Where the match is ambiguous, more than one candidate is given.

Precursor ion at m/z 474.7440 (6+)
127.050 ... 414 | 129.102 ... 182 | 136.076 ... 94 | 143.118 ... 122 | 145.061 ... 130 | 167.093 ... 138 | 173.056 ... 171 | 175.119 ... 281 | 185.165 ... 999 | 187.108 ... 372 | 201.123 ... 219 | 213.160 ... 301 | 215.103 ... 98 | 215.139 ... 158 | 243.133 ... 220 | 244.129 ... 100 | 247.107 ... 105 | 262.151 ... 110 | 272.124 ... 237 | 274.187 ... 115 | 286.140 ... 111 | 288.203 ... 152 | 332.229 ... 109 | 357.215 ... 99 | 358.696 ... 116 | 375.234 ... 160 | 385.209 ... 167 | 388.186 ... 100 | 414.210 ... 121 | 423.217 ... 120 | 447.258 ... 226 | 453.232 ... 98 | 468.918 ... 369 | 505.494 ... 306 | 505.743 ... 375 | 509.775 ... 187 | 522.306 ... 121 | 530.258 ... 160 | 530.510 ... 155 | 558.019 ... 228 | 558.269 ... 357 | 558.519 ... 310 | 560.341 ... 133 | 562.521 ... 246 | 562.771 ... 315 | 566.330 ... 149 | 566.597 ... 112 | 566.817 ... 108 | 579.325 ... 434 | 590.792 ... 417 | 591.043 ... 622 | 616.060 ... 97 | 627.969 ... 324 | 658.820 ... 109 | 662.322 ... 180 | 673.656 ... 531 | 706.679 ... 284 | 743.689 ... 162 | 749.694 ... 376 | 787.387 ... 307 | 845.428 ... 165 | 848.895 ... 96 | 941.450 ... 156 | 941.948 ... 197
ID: VLGDVIEVHGKH(+57.02)EERQDEHGFISR
ID confidence: doubtful, 35%
Not ruled out: VLGDVIEVHGKHE(+57.02)ERQDEHGFISR (doubtful, 10%); VLGDVIEVHGKHEE(+57.02)RQDEHGFISR (doubtful, 10%); VLGDVIEVHGKHEERQD(+57.02)EHGFISR (doubtful, 10%)
Too few site-determining ions to place the modification firmly.
Precursor neutral mass: 2842.420 Da
Peak identities (best match):
127.050 ... 414 "n/a" | 129.102 ... 182 "n/a" | 136.076 ... 94 "n/a" | 143.118 ... 122 "n/a" | 145.061 ... 130 "n/a" | 167.093 ... 138 "n/a" | 173.056 ... 171 "n/a" | 175.119 ... 281 "y(1)" | 185.165 ... 999 "a(2)" | 187.108 ... 372 "n/a" | 201.123 ... 219 "n/a" | 213.160 ... 301 "b(2)" | 215.103 ... 98 "n/a" | 215.139 ... 158 "n/a" | 243.133 ... 220 "n/a" | 244.129 ... 100 "n/a" | 247.107 ... 105 "n/a" | 262.151 ... 110 "y(2)" | 272.124 ... 237 "int(GDV)" | 274.187 ... 115 "n/a" | 286.140 ... 111 "int(LGD)" | 288.203 ... 152 "n/a" | 332.229 ... 109 "n/a" | 357.215 ... 99 "a(4)" | 358.696 ... 116 "y(6) 2+" | 375.234 ... 160 "y(3)" | 385.209 ... 167 "b(4)" | 388.186 ... 100 "n/a" | 414.210 ... 121 "y(7)-H2O 2+" | 423.217 ... 120 "y(7) 2+" | 447.258 ... 226 "n/a" | 453.232 ... 98 "n/a" | 468.918 ... 369 "n/a" | 505.494 ... 306 "n/a" | 505.743 ... 375 "n/a" | 509.775 ... 187 "n/a" | 522.306 ... 121 "y(4)" | 530.258 ... 160 "n/a" | 530.510 ... 155 "n/a" | 558.019 ... 228 "n/a" | 558.269 ... 357 "n/a" | 558.519 ... 310 "n/a" | 560.341 ... 133 "n/a" | 562.521 ... 246 "n/a" | 562.771 ... 315 "n/a" | 566.330 ... 149 "n/a" | 566.597 ... 112 "n/a" | 566.817 ... 108 "n/a" | 579.325 ... 434 "y(5)" | 590.792 ... 417 "n/a" | 591.043 ... 622 "n/a" | 616.060 ... 97 "n/a" | 627.969 ... 324 "y(15) 3+" | 658.820 ... 109 "n/a" | 662.322 ... 180 "n/a" | 673.656 ... 531 "y(16) 3+" | 706.679 ... 284 "y(17) 3+" | 743.689 ... 162 "n/a" | 749.694 ... 376 "y(18) 3+" | 787.387 ... 307 "y(19) 3+" | 845.428 ... 165 "y(7)" | 848.895 ... 96 "y(13) 2+" | 941.450 ... 156 "y(15) 2+" | 941.948 ... 197 "y(15) 2+ isotope"

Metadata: The specimen is from Homo sapiens. The sample: material: lens fiber cells; extract: urea-insoluble fraction; lens region: cortex. Cleavage enzyme: trypsin. Spectra were recorded on Q Exactive using HCD fragmentation.